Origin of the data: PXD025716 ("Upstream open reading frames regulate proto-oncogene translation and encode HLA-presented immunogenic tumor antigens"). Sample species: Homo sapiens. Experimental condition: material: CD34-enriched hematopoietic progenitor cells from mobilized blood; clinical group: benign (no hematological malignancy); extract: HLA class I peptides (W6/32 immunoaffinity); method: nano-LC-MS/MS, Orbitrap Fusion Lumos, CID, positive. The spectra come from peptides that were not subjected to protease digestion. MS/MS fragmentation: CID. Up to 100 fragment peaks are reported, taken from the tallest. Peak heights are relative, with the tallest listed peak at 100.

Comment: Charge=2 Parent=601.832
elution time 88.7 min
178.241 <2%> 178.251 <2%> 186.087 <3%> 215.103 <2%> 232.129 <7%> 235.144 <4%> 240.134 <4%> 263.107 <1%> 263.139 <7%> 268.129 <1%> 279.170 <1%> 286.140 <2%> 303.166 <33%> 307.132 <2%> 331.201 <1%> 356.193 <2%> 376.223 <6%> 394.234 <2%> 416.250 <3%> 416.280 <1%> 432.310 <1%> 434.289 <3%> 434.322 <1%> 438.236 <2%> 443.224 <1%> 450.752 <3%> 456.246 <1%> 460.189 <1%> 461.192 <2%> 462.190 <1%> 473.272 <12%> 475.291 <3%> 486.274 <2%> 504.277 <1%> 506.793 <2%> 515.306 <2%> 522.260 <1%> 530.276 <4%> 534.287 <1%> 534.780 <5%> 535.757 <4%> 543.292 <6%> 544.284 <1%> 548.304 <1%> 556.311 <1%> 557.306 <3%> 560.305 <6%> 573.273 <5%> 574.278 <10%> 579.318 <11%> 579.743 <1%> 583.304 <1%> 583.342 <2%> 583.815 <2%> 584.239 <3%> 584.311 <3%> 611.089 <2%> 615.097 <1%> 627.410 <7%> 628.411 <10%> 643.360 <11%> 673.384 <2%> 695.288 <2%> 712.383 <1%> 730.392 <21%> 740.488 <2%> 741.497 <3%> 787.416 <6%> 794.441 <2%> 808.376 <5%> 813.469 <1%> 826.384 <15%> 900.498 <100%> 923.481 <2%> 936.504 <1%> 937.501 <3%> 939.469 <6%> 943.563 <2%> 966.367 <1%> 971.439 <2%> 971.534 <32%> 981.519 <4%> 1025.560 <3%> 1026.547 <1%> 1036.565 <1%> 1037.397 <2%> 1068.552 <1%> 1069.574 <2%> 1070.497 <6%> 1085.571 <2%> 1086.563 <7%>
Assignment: [Acetyl]-MLSRLSGLANV
Match confidence: very strong, 99%
Modified residues: acetylation on the N-terminus
Chemical formula: C51H91N15O16S
Calculated monoisotopic mass: 1201.6489 Da
Matched intensity: 59%
Backbone bonds with an ion: 8 of 10
Protein: Golgin subfamily B member 1 (GOLGB1, Q14789)
Protein positions: 1-11
Order not shown by the fragments: L2-R4
Ions assigned:
- internal AN, 186.087
- y(2)-NH3, 215.103
- y(2), 232.129
- y(3)-NH3, 286.140
- y(3), 303.166
- internal GLAN, 356.193
- y(4), 416.250
- b(8)(2+), 450.752
- y(5)-NH3, 456.246
- y(5), 473.272
- b(9)(2+), 486.274
- y(10)-NH3(2+), 506.793
- y(10)(2+), 515.306
- b(4), 530.276
- b(10)-H2O(2+), 534.287
- b(10)-NH3(2+), 534.780
- b(10)(2+), 543.292
- y(6), 560.305
- b(5), 643.360
- y(7), 673.384
- b(6)-H2O, 712.383
- b(6), 730.392
- b(7), 787.416
- b(8), 900.498
- b(9), 971.534
- b(10)-NH3, 1068.552
- b(10), 1085.571